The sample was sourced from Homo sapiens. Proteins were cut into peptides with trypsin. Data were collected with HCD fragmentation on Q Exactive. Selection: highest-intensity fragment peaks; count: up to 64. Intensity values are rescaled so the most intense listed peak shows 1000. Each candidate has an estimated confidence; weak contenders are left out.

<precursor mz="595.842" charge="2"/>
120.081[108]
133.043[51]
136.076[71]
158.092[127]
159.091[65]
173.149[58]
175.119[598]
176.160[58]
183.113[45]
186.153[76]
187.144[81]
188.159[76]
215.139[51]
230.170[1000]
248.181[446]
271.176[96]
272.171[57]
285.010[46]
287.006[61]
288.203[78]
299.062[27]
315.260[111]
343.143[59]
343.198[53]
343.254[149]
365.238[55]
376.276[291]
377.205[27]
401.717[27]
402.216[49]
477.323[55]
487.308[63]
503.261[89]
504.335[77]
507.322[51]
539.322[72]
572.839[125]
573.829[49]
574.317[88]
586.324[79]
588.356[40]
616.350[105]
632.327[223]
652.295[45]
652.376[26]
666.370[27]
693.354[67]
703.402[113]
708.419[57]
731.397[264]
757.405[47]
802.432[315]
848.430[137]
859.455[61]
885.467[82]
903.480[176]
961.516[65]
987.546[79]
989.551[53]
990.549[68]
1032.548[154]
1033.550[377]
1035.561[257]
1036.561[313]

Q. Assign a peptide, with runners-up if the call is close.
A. [TMT6plex]-M[Oxidation]PGTVATLR
Conf.: 99%

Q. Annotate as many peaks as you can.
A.
y1-NH3: 158.092
y1: 175.119
tag ion: 230.170
y2-NH3: 271.176
y2: 288.203
b1: 377.205
b4: 632.327
a5: 703.402
b5: 731.397
b6: 802.432
b7-H2O: 885.467
b7: 903.480